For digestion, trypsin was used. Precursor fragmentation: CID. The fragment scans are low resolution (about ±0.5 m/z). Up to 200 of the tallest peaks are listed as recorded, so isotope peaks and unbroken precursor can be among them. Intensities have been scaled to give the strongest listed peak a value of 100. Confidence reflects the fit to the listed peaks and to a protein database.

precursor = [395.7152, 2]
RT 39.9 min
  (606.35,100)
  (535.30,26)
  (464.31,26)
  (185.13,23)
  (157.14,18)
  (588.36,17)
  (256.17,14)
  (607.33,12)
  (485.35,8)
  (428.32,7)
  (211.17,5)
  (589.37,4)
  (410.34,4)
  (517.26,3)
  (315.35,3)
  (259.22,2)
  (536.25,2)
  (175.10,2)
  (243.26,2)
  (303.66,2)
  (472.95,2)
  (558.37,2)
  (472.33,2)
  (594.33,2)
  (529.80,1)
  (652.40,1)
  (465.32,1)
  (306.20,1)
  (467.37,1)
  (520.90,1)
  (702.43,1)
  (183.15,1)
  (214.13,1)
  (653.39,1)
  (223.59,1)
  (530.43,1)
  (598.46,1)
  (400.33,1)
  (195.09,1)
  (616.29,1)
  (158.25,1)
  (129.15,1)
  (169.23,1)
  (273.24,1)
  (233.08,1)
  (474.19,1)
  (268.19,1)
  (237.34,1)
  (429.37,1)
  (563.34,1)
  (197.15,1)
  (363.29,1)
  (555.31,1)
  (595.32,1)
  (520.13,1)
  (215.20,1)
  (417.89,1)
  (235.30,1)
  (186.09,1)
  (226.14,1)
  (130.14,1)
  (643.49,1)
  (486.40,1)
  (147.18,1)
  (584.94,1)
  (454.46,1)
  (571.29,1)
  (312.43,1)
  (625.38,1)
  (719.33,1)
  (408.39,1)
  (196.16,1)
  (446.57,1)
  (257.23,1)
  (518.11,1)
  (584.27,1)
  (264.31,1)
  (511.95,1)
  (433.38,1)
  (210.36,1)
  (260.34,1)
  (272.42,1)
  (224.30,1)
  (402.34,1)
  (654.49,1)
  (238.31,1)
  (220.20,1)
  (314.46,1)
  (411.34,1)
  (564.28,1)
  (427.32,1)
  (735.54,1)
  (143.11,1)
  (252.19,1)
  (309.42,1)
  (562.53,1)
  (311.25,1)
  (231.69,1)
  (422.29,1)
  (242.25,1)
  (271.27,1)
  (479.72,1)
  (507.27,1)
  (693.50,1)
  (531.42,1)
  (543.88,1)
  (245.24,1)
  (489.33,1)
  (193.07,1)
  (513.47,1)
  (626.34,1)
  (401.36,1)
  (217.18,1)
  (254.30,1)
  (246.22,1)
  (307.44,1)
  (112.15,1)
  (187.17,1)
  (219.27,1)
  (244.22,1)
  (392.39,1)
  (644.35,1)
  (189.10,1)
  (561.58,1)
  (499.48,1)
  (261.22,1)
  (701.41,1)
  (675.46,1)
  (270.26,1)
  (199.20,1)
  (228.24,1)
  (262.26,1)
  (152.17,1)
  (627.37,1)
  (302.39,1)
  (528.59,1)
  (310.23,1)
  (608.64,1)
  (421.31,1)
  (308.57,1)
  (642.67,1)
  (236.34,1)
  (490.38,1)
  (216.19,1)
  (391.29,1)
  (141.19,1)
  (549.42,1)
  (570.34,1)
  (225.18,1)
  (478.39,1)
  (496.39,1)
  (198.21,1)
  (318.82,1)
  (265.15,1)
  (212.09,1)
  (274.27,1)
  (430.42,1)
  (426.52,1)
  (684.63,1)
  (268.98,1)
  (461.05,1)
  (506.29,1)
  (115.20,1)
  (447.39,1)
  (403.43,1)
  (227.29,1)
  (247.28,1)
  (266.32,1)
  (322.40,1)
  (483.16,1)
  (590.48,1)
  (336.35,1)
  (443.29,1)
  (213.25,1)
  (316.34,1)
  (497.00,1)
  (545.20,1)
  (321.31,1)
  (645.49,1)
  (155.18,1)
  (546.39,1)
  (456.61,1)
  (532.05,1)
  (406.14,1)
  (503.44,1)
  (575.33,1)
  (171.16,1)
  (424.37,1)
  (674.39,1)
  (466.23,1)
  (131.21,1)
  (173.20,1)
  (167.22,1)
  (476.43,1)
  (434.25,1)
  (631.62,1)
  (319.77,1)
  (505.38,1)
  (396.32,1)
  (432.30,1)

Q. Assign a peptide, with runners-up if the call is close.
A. ALAATGMR (99%)

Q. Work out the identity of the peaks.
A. 157.14 is a2+ or y1-H2O+ | 175.10 is y1+ | 185.13 is b2+ | 256.17 is b3+ | 259.22 is y5-H2O++ | 410.34 is b5-H2O+ | 411.34 is b5-H2O+ isotope | 428.32 is b5+ | 429.37 is b5+ isotope | 464.31 is y4+ | 465.32 is y4+ isotope | 485.35 is b6+ | 486.40 is b6+ isotope | 517.26 is y5-H2O+ | 518.11 is y5-H2O+ isotope | 535.30 is y5+ | 536.25 is y5+ isotope | 588.36 is y6-H2O+ or a7+ | 606.35 is y6+ | 607.33 is y6+ isotope

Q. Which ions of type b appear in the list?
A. b2, b3, b5 and b6.

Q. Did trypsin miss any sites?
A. Count: 0.